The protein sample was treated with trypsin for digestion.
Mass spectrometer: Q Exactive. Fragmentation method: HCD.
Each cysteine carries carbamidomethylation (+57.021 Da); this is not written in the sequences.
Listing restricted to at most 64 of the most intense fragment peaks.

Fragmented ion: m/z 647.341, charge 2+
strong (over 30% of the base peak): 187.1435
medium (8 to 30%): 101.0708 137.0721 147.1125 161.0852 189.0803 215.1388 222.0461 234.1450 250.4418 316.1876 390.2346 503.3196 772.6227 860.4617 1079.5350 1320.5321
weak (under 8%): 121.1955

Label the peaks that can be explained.
y1 +K at 147.1125, y2 +S at 234.1450, y4 +GV at 390.2346, y5 +I at 503.3196, y10 at 1079.5350, b2 +TL at 215.1388, b3 +T at 316.1876, a2 at 187.1435

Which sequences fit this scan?
1) TLTDNM(+15.99)VIGVSK (0.99)

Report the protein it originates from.
Large ribosomal subunit protein uL6c (LOC112288782, A9SYQ3), residues 120 to 131; number of other genes with the same peptide: 1.

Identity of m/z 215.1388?
At m/z 215.1388: b2, corresponding to the first 2 residues (TL), charge 1+.

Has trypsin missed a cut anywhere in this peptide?
No, none.

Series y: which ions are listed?
y1, y2, y4, y5 and y10.